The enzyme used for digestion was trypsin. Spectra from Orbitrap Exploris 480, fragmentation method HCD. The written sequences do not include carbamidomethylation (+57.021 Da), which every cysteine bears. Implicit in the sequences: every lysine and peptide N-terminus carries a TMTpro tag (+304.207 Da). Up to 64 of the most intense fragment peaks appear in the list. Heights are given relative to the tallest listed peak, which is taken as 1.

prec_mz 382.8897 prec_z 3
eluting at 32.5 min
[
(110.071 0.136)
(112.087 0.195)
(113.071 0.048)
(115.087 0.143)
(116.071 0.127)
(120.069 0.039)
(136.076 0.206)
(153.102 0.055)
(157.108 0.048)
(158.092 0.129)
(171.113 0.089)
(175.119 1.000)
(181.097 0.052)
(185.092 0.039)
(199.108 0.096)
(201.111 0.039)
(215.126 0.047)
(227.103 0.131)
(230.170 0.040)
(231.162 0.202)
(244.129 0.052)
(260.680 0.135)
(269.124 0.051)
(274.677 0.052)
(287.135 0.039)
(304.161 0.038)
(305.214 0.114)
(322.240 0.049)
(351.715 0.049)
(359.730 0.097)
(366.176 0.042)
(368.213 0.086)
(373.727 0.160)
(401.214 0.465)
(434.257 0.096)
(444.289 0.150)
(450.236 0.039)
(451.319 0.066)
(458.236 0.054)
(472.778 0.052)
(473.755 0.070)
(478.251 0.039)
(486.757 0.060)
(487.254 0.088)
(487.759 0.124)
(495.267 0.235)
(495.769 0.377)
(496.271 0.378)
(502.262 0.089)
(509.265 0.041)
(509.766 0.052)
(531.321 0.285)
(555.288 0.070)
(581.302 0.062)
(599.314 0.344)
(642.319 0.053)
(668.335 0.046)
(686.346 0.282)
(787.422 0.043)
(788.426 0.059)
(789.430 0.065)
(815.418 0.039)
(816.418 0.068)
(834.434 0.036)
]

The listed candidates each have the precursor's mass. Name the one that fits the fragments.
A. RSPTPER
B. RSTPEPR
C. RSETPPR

A
Matched b and y ions stand at 10 for A, 8 for B and 5 for C.

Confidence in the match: high, 99%
Identified fragments: {"175.12": "y1", "304.16": "y2", "401.21": "y3", "201.11": "y3²⁺", "502.26": "y4", "599.31": "y5", "686.35": "y6", "231.16": "b1²⁺", "274.68": "b2²⁺", "373.73": "b4²⁺", "157.11": "y1-H2O", "158.09": "y1-NH3", "287.14": "y2-NH3", "581.30": "y5-H2O", "668.34": "y6-H2O", "531.32": "b2-NH3", "171.11": "PT-CO internal", "181.10": "PT-H2O internal", "185.09": "SP internal", "199.11": "PT internal", "227.10": "PE internal", "112.09": "imm(R-NH3)", "305.21": "intact tag"}